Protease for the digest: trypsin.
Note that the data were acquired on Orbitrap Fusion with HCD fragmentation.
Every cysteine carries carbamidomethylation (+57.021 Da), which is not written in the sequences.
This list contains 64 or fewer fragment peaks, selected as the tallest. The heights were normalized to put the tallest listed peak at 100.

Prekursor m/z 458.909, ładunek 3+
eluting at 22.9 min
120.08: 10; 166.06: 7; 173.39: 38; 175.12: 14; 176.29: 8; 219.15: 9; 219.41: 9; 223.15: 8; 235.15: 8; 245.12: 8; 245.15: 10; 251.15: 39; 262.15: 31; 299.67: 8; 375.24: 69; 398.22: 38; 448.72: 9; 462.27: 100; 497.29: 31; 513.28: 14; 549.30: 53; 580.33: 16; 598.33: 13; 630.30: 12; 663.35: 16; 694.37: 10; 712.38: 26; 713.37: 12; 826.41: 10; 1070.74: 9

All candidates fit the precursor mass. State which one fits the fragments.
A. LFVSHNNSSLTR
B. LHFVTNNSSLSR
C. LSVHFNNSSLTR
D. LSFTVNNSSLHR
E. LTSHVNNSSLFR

LHFVTNNSSLSR, listed as B.

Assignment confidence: 0.99
Assigned peaks: 462.27 (y4+) | 375.24 (y3+) | 549.30 (y5+) | 251.15 (b2+) | 398.22 (b3+) | 262.15 (y2+) | 497.29 (b4+) | 712.38 (b6+) | 580.33 (b5-H2O+) | 663.35 (y6+) | 175.12 (y1+) | 120.08 (imm. F) | 694.37 (b6-H2O+) | 448.72 (b8-NH3++) | 223.15 (a2+) | 299.67 (b5++) | 245.12 (y2-NH3+)